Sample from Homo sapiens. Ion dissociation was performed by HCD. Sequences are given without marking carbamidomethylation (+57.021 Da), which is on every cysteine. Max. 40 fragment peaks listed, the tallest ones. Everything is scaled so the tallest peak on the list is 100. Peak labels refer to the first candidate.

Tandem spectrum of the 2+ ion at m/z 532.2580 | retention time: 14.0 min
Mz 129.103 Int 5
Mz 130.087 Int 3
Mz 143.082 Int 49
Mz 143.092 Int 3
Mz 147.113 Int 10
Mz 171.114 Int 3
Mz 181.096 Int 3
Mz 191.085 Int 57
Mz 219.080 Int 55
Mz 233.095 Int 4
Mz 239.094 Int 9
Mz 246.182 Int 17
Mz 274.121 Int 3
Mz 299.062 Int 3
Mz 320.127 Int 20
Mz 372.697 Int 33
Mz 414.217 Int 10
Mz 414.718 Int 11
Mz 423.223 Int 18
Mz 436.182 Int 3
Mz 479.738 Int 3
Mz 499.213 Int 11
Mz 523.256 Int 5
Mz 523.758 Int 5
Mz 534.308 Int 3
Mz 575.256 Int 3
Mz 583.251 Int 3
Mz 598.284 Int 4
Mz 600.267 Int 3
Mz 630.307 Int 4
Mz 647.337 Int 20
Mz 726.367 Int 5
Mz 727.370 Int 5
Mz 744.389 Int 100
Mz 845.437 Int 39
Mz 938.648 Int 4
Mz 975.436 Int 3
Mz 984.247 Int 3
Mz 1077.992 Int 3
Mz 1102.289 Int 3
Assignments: y1 at 147.113; y2 at 246.182; y6 at 647.337; y7 at 744.389; y7^2+ at 372.697; y8 at 845.437; y8^2+ at 423.223; b2 at 219.080; b3 at 320.127; y1-18 at 129.103; y1-17 at 130.087; y6-17 at 630.307; y7-17 at 727.370; y8-18^2+ at 414.217; y9-18^2+ at 479.738; a2 at 191.085; parent-18^2+ at 523.256; int. MT at 233.095; int. PNGTE at 499.213; int. PNGTEV at 598.284; parent-18^2+ isotope at 523.758
Best match: SMTPNGTEVK [99%]
Mods: none; Precursor error: -0.1 ppm; Intensity explained: 78%; Bonds covered: 5 of 9; Species: Homo sapiens